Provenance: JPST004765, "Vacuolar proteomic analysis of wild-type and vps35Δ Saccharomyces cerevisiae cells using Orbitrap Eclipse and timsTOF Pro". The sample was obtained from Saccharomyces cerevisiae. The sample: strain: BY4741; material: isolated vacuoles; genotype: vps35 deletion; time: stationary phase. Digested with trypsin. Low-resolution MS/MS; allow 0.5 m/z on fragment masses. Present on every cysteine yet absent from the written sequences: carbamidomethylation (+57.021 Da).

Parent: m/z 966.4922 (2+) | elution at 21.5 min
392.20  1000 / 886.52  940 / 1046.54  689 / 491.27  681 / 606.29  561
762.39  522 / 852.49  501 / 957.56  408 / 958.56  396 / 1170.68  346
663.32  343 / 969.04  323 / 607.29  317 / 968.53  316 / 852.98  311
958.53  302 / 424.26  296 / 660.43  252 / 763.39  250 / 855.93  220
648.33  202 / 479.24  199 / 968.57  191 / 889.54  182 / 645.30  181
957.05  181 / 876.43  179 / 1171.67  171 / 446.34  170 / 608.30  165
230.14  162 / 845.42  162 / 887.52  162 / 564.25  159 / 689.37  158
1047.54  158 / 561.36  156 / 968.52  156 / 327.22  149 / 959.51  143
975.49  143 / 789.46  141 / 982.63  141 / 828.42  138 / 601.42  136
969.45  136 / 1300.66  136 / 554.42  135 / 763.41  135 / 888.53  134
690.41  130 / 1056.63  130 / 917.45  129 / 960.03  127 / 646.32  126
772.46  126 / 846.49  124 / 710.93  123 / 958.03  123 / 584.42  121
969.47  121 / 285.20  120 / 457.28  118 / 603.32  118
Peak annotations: 446.34 = y4 | 561.36 = y5 | 660.43 = y6 | 789.46 = y7 | 886.52 = y8 | 1056.63 = y10 | 1170.68 = y11 | 852.49 = y16²⁺ | 392.20 = b3 | 491.27 = b4 | 606.29 = b5 | 663.32 = b6 | 762.39 = b7 | 876.43 = b8 | 975.49 = b9 | 1046.54 = b10 | 772.46 = y7-NH3 | 645.30 = b6-H2O | 763.39 = b7 M+1 | 887.52 = y8 M+1 | 1047.54 = b10 M+1 | 1171.67 = y11 M+1
Rank 1: PMYVDGVNVAPEVDSVLK [almost certain]
Elemental formula: C86H138N20O28S
Calculated monoisotopic mass: 1930.9710 Da
Backbone bonds with an ion: 13 of 17
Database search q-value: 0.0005
From protein: Glucose-6-phosphate isomerase (PGI1, P12709)
Position in protein: 119-136
Organism: Saccharomyces cerevisiae
Residues the ladder does not order: P1-M2, S15-K18